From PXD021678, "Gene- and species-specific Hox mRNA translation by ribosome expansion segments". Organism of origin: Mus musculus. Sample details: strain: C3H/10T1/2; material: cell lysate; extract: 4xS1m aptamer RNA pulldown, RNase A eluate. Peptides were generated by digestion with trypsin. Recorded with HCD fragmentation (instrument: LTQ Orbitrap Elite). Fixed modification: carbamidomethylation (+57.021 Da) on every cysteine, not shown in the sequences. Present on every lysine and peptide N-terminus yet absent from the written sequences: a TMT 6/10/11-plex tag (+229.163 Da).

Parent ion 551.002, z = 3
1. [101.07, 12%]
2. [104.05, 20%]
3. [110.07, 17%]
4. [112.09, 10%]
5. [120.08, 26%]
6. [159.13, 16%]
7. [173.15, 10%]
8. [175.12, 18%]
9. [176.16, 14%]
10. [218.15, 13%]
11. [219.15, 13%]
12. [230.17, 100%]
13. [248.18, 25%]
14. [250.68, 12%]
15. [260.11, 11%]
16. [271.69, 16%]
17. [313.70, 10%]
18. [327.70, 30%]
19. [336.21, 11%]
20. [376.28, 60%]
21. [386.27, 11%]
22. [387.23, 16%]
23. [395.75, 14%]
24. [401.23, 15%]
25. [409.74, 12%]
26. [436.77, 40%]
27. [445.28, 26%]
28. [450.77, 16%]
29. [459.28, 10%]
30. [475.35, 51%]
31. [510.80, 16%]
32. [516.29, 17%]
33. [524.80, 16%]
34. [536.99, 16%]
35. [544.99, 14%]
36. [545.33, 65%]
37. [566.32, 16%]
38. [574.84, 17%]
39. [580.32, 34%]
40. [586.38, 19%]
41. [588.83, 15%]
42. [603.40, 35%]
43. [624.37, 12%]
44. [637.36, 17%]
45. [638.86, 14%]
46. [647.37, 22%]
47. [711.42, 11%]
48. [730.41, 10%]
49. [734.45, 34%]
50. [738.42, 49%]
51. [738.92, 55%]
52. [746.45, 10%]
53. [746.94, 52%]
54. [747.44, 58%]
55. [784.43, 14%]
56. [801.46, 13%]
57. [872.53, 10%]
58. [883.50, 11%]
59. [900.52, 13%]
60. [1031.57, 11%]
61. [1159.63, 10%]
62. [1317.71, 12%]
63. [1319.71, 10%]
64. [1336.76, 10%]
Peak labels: {"376.28": "y1 +K", "475.35": "y2 +V", "603.40": "y3 +Q", "734.45": "y4 +M", "386.27": "b1 +R", "271.69": "b2²⁺ +R", "336.21": "b3²⁺ +E", "409.74": "b4²⁺ +F", "459.28": "b5²⁺ +V", "524.80": "b6²⁺ +M", "588.83": "b7²⁺ +Q", "586.38": "y3-NH3", "624.37": "y8-H2O²⁺", "327.70": "b3-NH3²⁺", "801.46": "b4-NH3", "401.23": "b4-NH3²⁺", "900.52": "b5-NH3", "450.77": "b5-NH3²⁺", "1031.57": "b6-NH3", "516.29": "b6-NH3²⁺", "1159.63": "b7-NH3", "580.32": "b7-NH3²⁺", "544.99": "parent-H2O³⁺", "545.33": "parent-NH3³⁺", "260.11": "int MQ", "101.07": "Q immonium", "104.05": "M immonium", "112.09": "R-NH3 immonium", "120.08": "F immonium", "230.17": "whole tag"}
Suggested sequence: RREFVMQVK (prob. 0.99)
Mods: only the fixed ones; Molecular formula: C68[13C]8H129N19[15N]2O17S; Theoretical neutral mass: 1649.9805 Da; Bonds covered: 8 of 8; Measured neutral mass: 1649.984 Da; Order taken from the database: none